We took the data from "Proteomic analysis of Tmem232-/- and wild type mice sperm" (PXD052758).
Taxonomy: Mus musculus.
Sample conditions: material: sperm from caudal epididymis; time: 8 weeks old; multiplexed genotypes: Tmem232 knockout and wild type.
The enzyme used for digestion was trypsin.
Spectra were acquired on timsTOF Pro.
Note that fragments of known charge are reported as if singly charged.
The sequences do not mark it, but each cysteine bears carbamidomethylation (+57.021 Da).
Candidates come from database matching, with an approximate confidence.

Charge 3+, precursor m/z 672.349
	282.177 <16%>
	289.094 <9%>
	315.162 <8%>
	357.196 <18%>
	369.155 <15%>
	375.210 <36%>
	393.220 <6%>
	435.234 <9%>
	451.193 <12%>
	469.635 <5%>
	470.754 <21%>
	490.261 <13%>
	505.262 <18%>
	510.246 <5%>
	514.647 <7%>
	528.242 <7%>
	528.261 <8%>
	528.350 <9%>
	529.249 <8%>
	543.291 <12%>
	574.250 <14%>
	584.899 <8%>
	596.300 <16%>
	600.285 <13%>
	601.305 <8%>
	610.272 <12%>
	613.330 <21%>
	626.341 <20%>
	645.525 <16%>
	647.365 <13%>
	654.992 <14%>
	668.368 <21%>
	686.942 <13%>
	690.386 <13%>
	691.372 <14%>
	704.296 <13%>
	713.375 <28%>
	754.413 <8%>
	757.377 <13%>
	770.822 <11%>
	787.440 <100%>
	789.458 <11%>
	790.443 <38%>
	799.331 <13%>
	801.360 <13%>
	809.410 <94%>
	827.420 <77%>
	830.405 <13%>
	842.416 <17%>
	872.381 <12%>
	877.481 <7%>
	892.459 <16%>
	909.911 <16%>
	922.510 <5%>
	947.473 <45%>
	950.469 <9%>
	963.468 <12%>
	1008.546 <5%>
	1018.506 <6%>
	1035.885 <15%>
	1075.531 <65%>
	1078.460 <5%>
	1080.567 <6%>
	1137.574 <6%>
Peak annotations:
y6: 690.386
y7: 787.440
y8: 947.473
y9: 1018.506
y10: 1075.531
b3: 315.162
b7: 713.375
b8: 827.420
y14-NH3²⁺: 757.377
y16-NH3²⁺: 842.416
b8-H2O: 809.410
b9-H2O: 922.510
Hits: {"QSVIGDINIGACPAMLDLK": 0.90}
Formula: C86H147N23O28S2
Monoisotopic mass: 2014.0227 Da
Bonds covered: 8 of 18
Organism: Mus musculus